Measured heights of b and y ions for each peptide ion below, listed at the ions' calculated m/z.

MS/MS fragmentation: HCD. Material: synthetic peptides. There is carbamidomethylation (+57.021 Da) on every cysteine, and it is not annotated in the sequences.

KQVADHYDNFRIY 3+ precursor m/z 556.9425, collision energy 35
mz:182.081 int:20 = y1;
mz:257.161 int:7 = b2;
mz:295.165 int:4 = y2;
mz:340.180 int:21 = b6^2;
mz:356.229 int:6 = b3;
mz:414.206 int:4 = y6^2;
mz:427.266 int:1 = b4;
mz:451.266 int:10 = y3;
mz:479.225 int:7 = b8^2;
mz:495.738 int:2 = y7^2;
mz:536.246 int:4 = b9^2;
mz:542.293 int:28 = b5;
mz:564.267 int:43 = y8^2;
mz:598.335 int:15 = y4;
mz:609.781 int:2 = b10^2;
mz:621.781 int:17 = y9^2;
mz:657.299 int:31 = y10^2;
mz:679.352 int:24 = b6;
mz:687.831 int:2 = b11^2;
mz:706.833 int:56 = y11^2;
mz:712.378 int:64 = y5;
mz:770.863 int:21 = y12^2;
mz:827.405 int:100 = y6;
mz:990.468 int:80 = y7;
mz:1127.527 int:14 = y8;
mz:1242.554 int:7 = y9;
mz:1313.591 int:8 = y10

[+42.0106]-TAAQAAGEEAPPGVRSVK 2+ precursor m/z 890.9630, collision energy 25
mz:147.113 int:7 = y1;
mz:215.103 int:5 = b2;
mz:246.181 int:1 = y2;
mz:286.140 int:31 = b3;
mz:333.213 int:2 = y3;
mz:414.198 int:30 = b4;
mz:485.235 int:74 = b5;
mz:489.314 int:9 = y4;
mz:556.273 int:43 = b6;
mz:588.383 int:1 = y5;
mz:613.294 int:18 = b7;
mz:645.404 int:2 = y6;
mz:648.849 int:7 = y13^2;
mz:684.367 int:10 = y14^2;
mz:742.337 int:13 = b8;
mz:742.457 int:9 = y7;
mz:748.397 int:9 = y15^2;
mz:783.915 int:9 = y16^2;
mz:819.434 int:8 = y17^2;
mz:839.510 int:100 = y8;
mz:871.379 int:15 = b9;
mz:910.547 int:25 = y9;
mz:942.416 int:10 = b10;
mz:1039.589 int:17 = y10;
mz:1168.632 int:6 = y11;
mz:1225.654 int:30 = y12;
mz:1296.691 int:19 = y13;
mz:1367.728 int:14 = y14;
mz:1448.713 int:2 = b15;
mz:1495.786 int:3 = y15;
mz:1634.813 int:2 = b17

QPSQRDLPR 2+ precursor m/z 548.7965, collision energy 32
mz:175.119 int:29 = y1;
mz:226.119 int:3 = b2;
mz:272.172 int:24 = y2;
mz:313.151 int:4 = b3;
mz:385.256 int:100 = y3;
mz:436.241 int:12 = y7^2;
mz:461.741 int:6 = b8^2;
mz:484.767 int:9 = y8^2;
mz:500.283 int:10 = y4;
mz:597.310 int:3 = b5;
mz:712.337 int:74 = b6;
mz:825.421 int:8 = b7;
mz:922.474 int:7 = b8

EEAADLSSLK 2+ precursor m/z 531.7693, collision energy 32
mz:147.113 int:15 = y1;
mz:259.092 int:17 = b2;
mz:260.197 int:10 = y2;
mz:330.130 int:4 = b3;
mz:347.229 int:19 = y3;
mz:434.261 int:39 = y4;
mz:547.345 int:48 = y5;
mz:662.372 int:100 = y6;
mz:733.409 int:73 = y7;
mz:804.446 int:79 = y8;
mz:933.489 int:3 = y9

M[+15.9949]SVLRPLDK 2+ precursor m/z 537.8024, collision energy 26
mz:147.113 int:71 = y1;
mz:235.075 int:63 = b2;
mz:262.140 int:38 = y2;
mz:334.143 int:69 = b3;
mz:420.769 int:9 = y7^2;
mz:447.227 int:7 = b4;
mz:464.285 int:8 = y8^2;
mz:464.750 int:22 = b8^2;
mz:472.277 int:56 = y4;
mz:603.328 int:50 = b5;
mz:628.378 int:43 = y5;
mz:741.462 int:100 = y6;
mz:813.465 int:36 = b7;
mz:840.530 int:50 = y7;
mz:927.562 int:36 = y8;
mz:928.492 int:96 = b8

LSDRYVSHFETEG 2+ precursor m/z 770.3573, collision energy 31
mz:201.123 int:3 = b2;
mz:205.082 int:4 = y2;
mz:306.130 int:13 = y3;
mz:360.153 int:4 = y6^2;
mz:435.172 int:3 = y4;
mz:472.251 int:5 = b4;
mz:479.741 int:57 = b8^2;
mz:553.275 int:45 = b9^2;
mz:582.241 int:4 = y5;
mz:612.786 int:4 = y10^2;
mz:617.796 int:100 = b10^2;
mz:635.315 int:5 = b5;
mz:668.320 int:38 = b11^2;
mz:713.815 int:2 = y12^2;
mz:719.299 int:9 = y6;
mz:732.841 int:29 = b12^2;
mz:734.383 int:22 = b6;
mz:806.332 int:8 = y7;
mz:821.415 int:22 = b7;
mz:905.400 int:2 = y8;
mz:958.474 int:47 = b8;
mz:1105.542 int:12 = b9;
mz:1234.585 int:9 = b10